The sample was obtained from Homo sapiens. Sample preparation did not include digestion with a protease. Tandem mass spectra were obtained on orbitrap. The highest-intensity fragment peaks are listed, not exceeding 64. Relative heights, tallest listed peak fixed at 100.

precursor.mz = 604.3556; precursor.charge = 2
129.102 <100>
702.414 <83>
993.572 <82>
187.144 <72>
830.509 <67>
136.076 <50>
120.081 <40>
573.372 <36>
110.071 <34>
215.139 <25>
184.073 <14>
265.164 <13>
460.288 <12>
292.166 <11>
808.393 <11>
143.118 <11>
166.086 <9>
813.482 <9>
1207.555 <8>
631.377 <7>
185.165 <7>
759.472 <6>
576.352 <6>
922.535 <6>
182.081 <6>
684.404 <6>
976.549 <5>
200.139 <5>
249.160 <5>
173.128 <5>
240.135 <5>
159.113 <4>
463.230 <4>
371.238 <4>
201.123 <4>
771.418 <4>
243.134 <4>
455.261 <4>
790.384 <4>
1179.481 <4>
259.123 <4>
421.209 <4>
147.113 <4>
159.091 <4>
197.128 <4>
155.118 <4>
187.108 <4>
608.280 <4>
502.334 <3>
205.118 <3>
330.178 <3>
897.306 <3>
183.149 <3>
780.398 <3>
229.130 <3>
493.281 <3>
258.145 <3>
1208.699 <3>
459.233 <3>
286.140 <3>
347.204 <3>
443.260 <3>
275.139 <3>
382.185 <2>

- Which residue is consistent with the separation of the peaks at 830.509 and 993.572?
  A difference of 163.063 is observed; it matches tyrosine (Y), residue mass 163.063.

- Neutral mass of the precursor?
  1206.697 Da, where the mass equals 2 times (m/z − 1.00728).

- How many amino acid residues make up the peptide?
  Length: 10 residues.

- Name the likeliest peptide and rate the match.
  #1 TLYKEILTRA (99%)

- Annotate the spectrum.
  m/z 702.414: y_6
m/z 993.572: y_8
m/z 187.144: a_2
m/z 830.509: y_7
m/z 136.076: imm Y
m/z 573.372: y_5
m/z 215.139: b_2
m/z 460.288: y_4
m/z 292.166: YK internal
m/z 813.482: y_7-NH3
m/z 684.404: y_6-H2O
m/z 976.549: y_8-NH3
m/z 240.135: KE-H2O internal
m/z 371.238: LTR internal
m/z 243.134: EI internal
m/z 421.209: YKE internal
m/z 197.128: b_2-H2O
m/z 330.178: y_3-NH3
m/z 229.130: y_2-NH3
m/z 258.145: KE internal
m/z 347.204: y_3
m/z 443.260: y_4-NH3

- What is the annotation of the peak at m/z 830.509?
  That's y_7 at m/z 830.509, in other words the last 7 residues (KEILTRA), charge 1+.

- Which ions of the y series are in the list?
  y3, y4, y5, y6, y7 and y8.